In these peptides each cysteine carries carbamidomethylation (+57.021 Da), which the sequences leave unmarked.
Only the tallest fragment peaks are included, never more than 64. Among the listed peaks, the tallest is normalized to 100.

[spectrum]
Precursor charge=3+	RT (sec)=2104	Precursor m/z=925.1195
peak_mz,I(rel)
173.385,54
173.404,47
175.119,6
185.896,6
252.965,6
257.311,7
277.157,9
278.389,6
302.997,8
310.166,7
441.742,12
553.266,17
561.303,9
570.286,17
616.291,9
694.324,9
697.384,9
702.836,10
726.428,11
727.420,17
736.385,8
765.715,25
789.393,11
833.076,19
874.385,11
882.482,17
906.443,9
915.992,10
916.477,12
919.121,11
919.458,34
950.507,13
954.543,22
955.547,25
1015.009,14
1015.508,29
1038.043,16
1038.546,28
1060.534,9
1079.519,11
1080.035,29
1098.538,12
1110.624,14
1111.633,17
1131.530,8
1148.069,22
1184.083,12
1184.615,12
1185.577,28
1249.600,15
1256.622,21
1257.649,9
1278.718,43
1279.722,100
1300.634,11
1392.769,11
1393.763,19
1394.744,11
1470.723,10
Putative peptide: LYMAHQ[+0.9840]EGTVTATLASSEHAISEAVR
Confidence: 0.95
Elemental formula: C118H189N33O42S | Mass error: -0.8 ppm | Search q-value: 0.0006 | From protein: Alanine dehydrogenase 1 (ald, A0A0D8FYF4) | Protein positions: 201-226 | Taxon: Ferrimicrobium acidiphilum | Neutral mass: 2772.337 Da
Assigned peaks:
175.12 y1
561.30 y5
882.48 y8
441.74 y8++
1098.54 y10
1185.58 y11
1256.62 y12
950.51 y19++
1015.01 y20++
1079.52 y21++
1148.07 y22++
789.39 y23+++
833.08 y24+++
277.16 b2
616.29 b5
874.39 b7
1131.53 b10
702.84 b13++
727.42 y7-H2O
694.32 b13-NH3++
919.12 precursor-H2O+++
919.46 precursor-NH3+++
1015.51 y20++ iso1

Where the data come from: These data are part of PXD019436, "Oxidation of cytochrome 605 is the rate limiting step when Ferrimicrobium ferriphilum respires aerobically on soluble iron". Species of origin: Ferrimicrobium acidiphilum DSM 19497. Conditions of this sample: run type: fraction series; strain: DSM 19497; material: cells; fraction: basic reverse phase fraction 10. The peptides come from proteins digested with trypsin. The fragmentation method was HCD, and the measurements were made on Orbitrap Fusion.